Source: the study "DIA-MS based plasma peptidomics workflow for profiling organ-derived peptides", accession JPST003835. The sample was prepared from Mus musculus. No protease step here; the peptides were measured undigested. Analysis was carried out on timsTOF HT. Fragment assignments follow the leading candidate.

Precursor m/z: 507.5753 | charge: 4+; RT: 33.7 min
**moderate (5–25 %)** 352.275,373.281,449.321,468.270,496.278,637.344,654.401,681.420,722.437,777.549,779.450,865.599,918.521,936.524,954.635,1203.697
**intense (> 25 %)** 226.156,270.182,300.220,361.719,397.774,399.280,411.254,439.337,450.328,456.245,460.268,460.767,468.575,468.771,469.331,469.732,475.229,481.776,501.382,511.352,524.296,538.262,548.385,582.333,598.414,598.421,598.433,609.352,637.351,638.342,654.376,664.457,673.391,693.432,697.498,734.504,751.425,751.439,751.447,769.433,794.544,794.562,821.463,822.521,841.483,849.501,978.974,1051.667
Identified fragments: 373.281 is y3; 501.382 is y4; 598.433 is y5; 697.498 is y6; 794.544 is y7; 397.774 is y7^2+; 865.599 is y8; 1051.667 is y10; 681.420 is y14-H2O^2+
Best match: LIPAPRGTGIVSAPVPKKLL
Reliability: strong
Modified residues: none; Formula: C95H167N25O23; Calculated monoisotopic mass: 2026.2667 Da; Intensity explained: 19%; Bond coverage: 7 of 19; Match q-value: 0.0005; Protein match: Small ribosomal subunit protein uS5 (Rps2, P25444); Measured neutral mass: 2026.272 Da; Order not fixed by the main ion series: L1-I10, V11-S12, K18-L20